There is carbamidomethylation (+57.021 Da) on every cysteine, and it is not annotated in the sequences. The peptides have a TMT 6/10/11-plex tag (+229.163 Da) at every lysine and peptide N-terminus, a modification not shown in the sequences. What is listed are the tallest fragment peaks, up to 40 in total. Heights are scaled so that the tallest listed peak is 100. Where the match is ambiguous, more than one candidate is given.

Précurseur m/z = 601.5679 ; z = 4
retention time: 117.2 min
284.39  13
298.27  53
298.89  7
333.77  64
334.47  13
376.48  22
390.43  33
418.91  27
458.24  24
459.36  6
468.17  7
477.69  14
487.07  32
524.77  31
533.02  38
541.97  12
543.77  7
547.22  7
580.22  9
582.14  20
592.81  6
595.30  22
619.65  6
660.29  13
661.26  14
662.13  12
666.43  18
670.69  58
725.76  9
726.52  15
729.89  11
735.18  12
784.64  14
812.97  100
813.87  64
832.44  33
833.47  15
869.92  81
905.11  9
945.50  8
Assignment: LDHAIGVEPCHLGDLMAGIR
Estimated confidence: high, 99%
Calculated monoisotopic mass: 2402.2402 Da; Precursor mass error: +1.0 ppm; Cleavages seen: 13 of 19; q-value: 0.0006; Neutral mass: 2402.242 Da; Stretches of unproven order: L1-D2, P9-C10, M16-R20
Fragment assignments: y5 = 547.22 | y6 = 660.29 | y8 = 832.44 | y9 = 945.50 | y10++ = 541.97 | y12++ = 670.69 | y13++ = 735.18 | y14++ = 784.64 | y15++ = 812.97 | y16++ = 869.92 | y16+++ = 580.22 | y17++ = 905.11 | b2 = 458.24 | b3 = 595.30 | b3++ = 298.27 | b4 = 666.43 | b4++ = 333.77 | b5++ = 390.43 | b6++ = 418.91 | b7++ = 468.17 | b8++ = 533.02 | b11++ = 729.89 | b11+++ = 487.07 | b12+++ = 524.77 | b13+++ = 543.77 | b14+++ = 582.14 | b15+++ = 619.65 | b10++ or y12-H2O++ = 661.26 | b2 iso1 = 459.36 | y8 iso1 = 833.47

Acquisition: The sample is from Paratrimastix pyriformis. The proteins had been digested by trypsin. Acquisition details: instrument Orbitrap Fusion, fragmentation CID. MS2 resolution: low (0.5 m/z tolerance).